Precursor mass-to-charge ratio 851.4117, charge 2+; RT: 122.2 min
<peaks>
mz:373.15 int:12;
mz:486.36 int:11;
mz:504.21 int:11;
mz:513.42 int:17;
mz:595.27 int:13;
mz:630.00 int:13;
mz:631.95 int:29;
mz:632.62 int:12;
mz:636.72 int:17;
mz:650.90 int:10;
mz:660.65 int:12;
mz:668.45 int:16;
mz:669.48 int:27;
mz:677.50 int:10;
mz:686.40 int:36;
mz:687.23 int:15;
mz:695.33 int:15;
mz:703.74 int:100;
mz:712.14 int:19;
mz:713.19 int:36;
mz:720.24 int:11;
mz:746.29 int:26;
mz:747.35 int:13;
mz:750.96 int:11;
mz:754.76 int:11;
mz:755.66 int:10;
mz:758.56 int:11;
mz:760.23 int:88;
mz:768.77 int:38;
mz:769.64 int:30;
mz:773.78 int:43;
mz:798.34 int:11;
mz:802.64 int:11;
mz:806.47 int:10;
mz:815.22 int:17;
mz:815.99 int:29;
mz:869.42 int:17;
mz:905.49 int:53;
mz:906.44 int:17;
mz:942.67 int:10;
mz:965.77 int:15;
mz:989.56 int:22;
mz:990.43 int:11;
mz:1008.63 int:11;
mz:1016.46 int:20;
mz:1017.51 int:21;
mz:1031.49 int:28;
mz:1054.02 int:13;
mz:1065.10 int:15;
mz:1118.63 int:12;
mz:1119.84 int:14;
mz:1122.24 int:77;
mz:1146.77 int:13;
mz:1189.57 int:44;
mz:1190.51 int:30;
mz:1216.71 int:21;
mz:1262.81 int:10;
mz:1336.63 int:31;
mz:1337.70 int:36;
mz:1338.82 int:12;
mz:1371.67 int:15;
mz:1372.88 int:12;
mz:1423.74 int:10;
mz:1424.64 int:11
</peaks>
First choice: DEQIAEFREAFSLF, high
PTMs: none
Monoisotopic mass: 1700.8046 Da
Precursor mass error: +2.5 ppm
Share of listed intensity explained: 28%
Backbone bonds with an ion: 9 of 13
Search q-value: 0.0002
Taxon: Schizosaccharomyces pombe
Measured neutral mass: 1700.809 Da
Ions assigned:
<peaks>
mz:373.15 int:12 b3+;
mz:486.36 int:11 b4+;
mz:504.21 int:11 ?;
mz:513.42 int:17 y4+;
mz:595.27 int:13 ?;
mz:630.00 int:13 ?;
mz:631.95 int:29 ?;
mz:632.62 int:12 ?;
mz:636.72 int:17 ?;
mz:650.90 int:10 ?;
mz:660.65 int:12 ?;
mz:668.45 int:16 b6-H2O+;
mz:669.48 int:27 ?;
mz:677.50 int:10 ?;
mz:686.40 int:36 b6+;
mz:687.23 int:15 b6+ isotope;
mz:695.33 int:15 y6-H2O+;
mz:703.74 int:100 ?;
mz:712.14 int:19 ?;
mz:713.19 int:36 y6+;
mz:720.24 int:11 ?;
mz:746.29 int:26 ?;
mz:747.35 int:13 ?;
mz:750.96 int:11 ?;
mz:754.76 int:11 ?;
mz:755.66 int:10 ?;
mz:758.56 int:11 ?;
mz:760.23 int:88 ?;
mz:768.77 int:38 ?;
mz:769.64 int:30 ?;
mz:773.78 int:43 ?;
mz:798.34 int:11 ?;
mz:802.64 int:11 ?;
mz:806.47 int:10 ?;
mz:815.22 int:17 ?;
mz:815.99 int:29 ?;
mz:869.42 int:17 y7+;
mz:905.49 int:53 ?;
mz:906.44 int:17 ?;
mz:942.67 int:10 ?;
mz:965.77 int:15 ?;
mz:989.56 int:22 b8+;
mz:990.43 int:11 b8+ isotope;
mz:1008.63 int:11 ?;
mz:1016.46 int:20 y8+;
mz:1017.51 int:21 ?;
mz:1031.49 int:28 ?;
mz:1054.02 int:13 ?;
mz:1065.10 int:15 ?;
mz:1118.63 int:12 b9+;
mz:1119.84 int:14 ?;
mz:1122.24 int:77 ?;
mz:1146.77 int:13 ?;
mz:1189.57 int:44 b10+;
mz:1190.51 int:30 b10+ isotope;
mz:1216.71 int:21 y10+;
mz:1262.81 int:10 ?;
mz:1336.63 int:31 b11+;
mz:1337.70 int:36 ?;
mz:1338.82 int:12 ?;
mz:1371.67 int:15 ?;
mz:1372.88 int:12 ?;
mz:1423.74 int:10 b12+;
mz:1424.64 int:11 b12+ isotope
</peaks>

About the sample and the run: Species sampled: Schizosaccharomyces pombe OY26. Sample details: strain: oy26; material: whole cell lysate; extract: in-gel digest with AspN. The digestion used Asp-N. Peptides were fragmented with CID and the spectra were recorded on LTQ Orbitrap Elite. MS2 resolution: low (0.5 m/z tolerance).